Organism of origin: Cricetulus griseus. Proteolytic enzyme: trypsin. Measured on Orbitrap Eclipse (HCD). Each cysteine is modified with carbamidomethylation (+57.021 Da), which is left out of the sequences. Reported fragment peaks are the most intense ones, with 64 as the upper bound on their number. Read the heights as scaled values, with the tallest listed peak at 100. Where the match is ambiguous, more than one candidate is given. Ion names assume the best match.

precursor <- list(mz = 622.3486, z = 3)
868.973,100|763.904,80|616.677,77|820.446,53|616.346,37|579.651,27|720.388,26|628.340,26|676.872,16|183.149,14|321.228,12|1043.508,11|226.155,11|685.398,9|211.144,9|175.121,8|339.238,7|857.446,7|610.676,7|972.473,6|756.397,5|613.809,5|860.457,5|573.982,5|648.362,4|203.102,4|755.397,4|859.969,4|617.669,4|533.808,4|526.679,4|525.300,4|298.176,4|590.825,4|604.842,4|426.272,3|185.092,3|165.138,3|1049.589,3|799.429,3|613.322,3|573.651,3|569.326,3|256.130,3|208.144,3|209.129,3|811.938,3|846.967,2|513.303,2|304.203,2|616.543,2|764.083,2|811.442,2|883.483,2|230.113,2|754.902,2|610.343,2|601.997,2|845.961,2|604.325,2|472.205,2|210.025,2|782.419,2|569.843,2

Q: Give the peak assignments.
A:
mz,ion
175.121,y1 +R
685.398,y6
533.808,y9++ +PQR
569.326,y10++ +A
604.842,y11++ +A
648.362,y12++ +S
676.872,y13++ +G
720.388,y14++ +S
763.904,y15++ +S
820.446,y16++ +L
868.973,y17++ +P
579.651,y17+++
226.155,b2 +KP
339.238,b3 +L
426.272,b4 +S
513.303,b5 +S
799.429,b9
590.825,b12++ +PQR
845.961,b17++
1049.589,y9-NH3
525.300,y9-NH3++
754.902,y15-H2O++
755.397,y15-NH3++
811.442,y16-H2O++
811.938,y16-NH3++
859.969,y17-H2O++
860.457,y17-NH3++
208.144,b2-H2O
209.129,b2-NH3
321.228,b3-H2O
616.346,precursor-H2O+++
616.677,precursor-NH3+++
183.149,internal PL-CO
211.144,internal PL
230.113,internal TQ
298.176,internal PLS

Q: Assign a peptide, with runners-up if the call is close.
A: KPLSSGSAAPQRPIATQR - 0.99
Probable second peptide in the scan: TTADTQPAEGVR (2+), giving b2 203.102, y6 628.340, y7 756.397, y8 857.446, y9 972.473, y10 1043.508